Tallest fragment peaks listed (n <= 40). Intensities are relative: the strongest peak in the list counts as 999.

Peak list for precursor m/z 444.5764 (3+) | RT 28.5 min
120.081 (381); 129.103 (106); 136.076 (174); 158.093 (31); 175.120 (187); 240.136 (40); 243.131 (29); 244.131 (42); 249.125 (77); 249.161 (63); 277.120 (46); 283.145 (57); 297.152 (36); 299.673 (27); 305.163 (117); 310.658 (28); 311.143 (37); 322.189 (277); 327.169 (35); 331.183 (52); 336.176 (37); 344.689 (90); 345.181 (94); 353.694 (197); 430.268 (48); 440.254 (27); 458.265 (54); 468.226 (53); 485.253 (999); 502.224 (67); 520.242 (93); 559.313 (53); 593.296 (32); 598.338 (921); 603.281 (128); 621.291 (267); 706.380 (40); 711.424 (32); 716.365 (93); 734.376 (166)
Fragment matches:
- y(3), 485.253
- y(4), 598.338
- imm. F, 120.081
- y(2), 322.189
- b(5), 621.291
- y(1), 175.120
- imm. Y, 136.076
- b(6), 734.376
- b(5)-H2O, 603.281
- y(2)-NH3, 305.163
- KDT internal, 345.181
- b(4), 520.242
- b(6)-H2O, 716.365
- a(2), 249.125
- YF-CO internal, 283.145
- KDTI internal, 458.265
- y(3)-NH3, 468.226
- b(2), 277.120
- KD internal, 244.131
- a(6), 706.380
- YF internal, 311.143
- KDT-H2O internal, 327.169
- y(5), 711.424
- a(5), 593.296
- y(1)-NH3, 158.093
- y(3)^2+, 243.131
- y(4)^2+, 299.673
Possible identities:
1) FEKDTILYFR (prob. 0.99)
Modified residues: none
Calculated mass: 1330.6921 Da
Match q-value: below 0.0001
Neutral mass: 1330.707 Da
Stretches of unproven order: F1-E2, K3-D4

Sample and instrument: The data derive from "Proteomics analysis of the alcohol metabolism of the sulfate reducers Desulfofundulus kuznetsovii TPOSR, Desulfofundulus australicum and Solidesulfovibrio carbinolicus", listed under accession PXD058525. Conditions of this sample: material: cells; genotype: wild type; treatment: electron donor: methanol; dose: 20 mM; medium: sulfate basal medium with cobalt and vitamin B12; time: mid-exponential phase. enzyme=trypsin. Acquisition details: instrument Orbitrap Exploris 480, fragmentation HCD.